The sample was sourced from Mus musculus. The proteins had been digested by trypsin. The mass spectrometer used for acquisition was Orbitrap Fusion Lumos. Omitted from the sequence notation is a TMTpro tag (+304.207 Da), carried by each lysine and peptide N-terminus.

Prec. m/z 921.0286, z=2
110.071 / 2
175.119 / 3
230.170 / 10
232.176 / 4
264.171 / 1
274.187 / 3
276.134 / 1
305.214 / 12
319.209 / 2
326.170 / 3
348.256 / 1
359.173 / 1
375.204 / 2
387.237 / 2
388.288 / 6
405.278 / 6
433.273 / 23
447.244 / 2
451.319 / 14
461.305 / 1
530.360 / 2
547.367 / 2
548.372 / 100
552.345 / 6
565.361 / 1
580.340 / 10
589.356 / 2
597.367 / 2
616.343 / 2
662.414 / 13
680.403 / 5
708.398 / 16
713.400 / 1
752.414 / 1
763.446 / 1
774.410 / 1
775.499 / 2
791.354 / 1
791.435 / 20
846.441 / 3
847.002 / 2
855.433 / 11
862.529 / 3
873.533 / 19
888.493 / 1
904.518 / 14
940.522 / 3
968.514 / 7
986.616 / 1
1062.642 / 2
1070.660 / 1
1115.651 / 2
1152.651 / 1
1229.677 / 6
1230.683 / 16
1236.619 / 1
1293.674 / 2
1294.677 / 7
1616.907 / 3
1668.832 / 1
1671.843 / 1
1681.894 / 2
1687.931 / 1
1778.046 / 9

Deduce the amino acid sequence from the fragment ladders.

Precursor record: m/z 921.0286 | charge 2+ | neutral mass 1840.043 Da.

Reading the y ions from the C-terminus, with water plus a proton (19.018) as the start:
y1 451.319: +432.301 = K(+304.21)
y2 548.372: +97.053 = P
y? 873.533: +325.161 = a gap, not read here
y? 986.616: +113.083 = L/I
From: last y ion; to: whole peptide (MH+); difference: 854.43 = a gap, not read here

b ions, from the N-terminus, starting at a proton (1.007):
b1 433.273: +432.266 = Q with the terminal +304.21
b2 580.340: +147.067 = F
b3 708.398: +128.058 = Q
b4 855.433: +147.035 = M(+15.99)
b5 968.514: +113.081 = L/I
b? 1293.674: +325.160 = a gap, not read here
The whole peptide (MH+ - H2O) lies 529.37 above the last b ion, matching a gap consistent with K(+304.21) + P

The steps fix QFQM[Oxidation]L[325.160]PK, where a mass stands for residues that they leave open. Mass does not tell L from I, so L stands for either.

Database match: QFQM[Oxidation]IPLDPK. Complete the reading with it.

- PLD: calculated 325.164, observed 325.160
The peptide's calculated mass is 1840.041 Da.

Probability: 99%
Fragment assignments: int. FQ = 276.13, whole tag = 305.21, int. PLD = 326.17, a1 = 405.28, b1 = 433.27, y1 = 451.32, y2-H2O = 530.36, y2 = 548.37, a2 = 552.35, b2 = 580.34, a3 = 680.40, b3 = 708.40, b4-CH4SO = 791.44, b4 = 855.43, y5 = 873.53, b5-CH4SO = 904.52, a5 = 940.52, b5 = 968.51, y6 = 986.62, y7-H2O = 1115.65, b8-CH4SO = 1229.68, b8 = 1293.67